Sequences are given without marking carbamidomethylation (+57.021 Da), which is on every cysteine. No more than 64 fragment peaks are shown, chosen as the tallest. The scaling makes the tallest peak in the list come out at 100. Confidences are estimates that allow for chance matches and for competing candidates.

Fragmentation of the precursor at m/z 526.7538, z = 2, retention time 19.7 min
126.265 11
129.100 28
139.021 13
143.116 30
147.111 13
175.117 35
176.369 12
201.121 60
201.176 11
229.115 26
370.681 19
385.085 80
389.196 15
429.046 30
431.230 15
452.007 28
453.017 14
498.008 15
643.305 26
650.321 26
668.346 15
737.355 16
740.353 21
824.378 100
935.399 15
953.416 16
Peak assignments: y(1) (175.12), y(6) (650.32), y(7) (737.36), y(8) (824.38), y(9) (953.42), b(2) (229.12), y(9)-H2O (935.40), a(2) (201.12)
Call: VESSGGFVDR, 0.99
PTMs: none; Elemental formula: C44H69N13O17; Monoisotopic mass: 1051.4934 Da; Precursor error: -0.4 ppm; Intensity explained: 43%; Bonds covered: 5 of 9; Stretches of unproven order: G5-D9

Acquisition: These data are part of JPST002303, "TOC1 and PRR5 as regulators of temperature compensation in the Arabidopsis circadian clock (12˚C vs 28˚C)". This one is from Arabidopsis thaliana. The digesting enzyme was trypsin. The peptide ions were fragmented by HCD; the mass spectrometer was Orbitrap Exploris 480.